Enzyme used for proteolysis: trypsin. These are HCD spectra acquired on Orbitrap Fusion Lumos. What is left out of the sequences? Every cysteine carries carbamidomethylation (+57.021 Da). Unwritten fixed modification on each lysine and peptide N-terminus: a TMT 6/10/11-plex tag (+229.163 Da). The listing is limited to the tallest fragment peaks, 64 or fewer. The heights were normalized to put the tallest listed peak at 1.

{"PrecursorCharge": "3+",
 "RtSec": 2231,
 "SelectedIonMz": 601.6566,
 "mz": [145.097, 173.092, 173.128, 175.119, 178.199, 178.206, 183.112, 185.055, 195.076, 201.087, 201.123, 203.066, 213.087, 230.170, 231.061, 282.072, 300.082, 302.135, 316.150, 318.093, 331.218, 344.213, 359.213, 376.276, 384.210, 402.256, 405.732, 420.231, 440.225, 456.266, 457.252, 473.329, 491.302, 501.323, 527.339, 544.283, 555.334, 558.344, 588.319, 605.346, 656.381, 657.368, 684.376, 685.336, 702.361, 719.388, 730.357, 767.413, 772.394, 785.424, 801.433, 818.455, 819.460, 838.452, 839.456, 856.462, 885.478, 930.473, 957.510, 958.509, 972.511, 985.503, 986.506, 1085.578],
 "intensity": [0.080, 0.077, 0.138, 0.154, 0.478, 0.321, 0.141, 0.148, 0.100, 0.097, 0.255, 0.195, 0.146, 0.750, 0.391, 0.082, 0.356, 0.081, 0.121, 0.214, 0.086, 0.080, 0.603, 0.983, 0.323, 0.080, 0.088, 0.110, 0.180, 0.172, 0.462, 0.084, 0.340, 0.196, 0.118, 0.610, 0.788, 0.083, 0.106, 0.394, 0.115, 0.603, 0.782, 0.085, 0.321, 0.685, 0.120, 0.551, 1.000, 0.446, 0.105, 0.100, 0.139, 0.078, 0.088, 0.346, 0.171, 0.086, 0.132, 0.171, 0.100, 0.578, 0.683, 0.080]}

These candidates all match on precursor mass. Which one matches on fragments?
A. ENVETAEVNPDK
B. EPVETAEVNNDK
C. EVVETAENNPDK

Answer: B

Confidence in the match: very high
Interpreted peaks:
145.097: int TA-CO
173.092: int TA
201.087: int AE
230.170: whole tag
302.135: int ETA
331.218: a1
359.213: b1
376.276: y1
456.266: b2
491.302: y2
527.339: a3
555.334: b3
588.319: y3-NH3
605.346: y3
656.381: a4
684.376: b4
702.361: y4-NH3
719.388: y4
767.413: b5-H2O
785.424: b5
801.433: y5-NH3
818.455: y5
838.452: b6-H2O
856.462: b6
930.473: y6-NH3
957.510: a7
985.503: b7
986.506: b7 iso1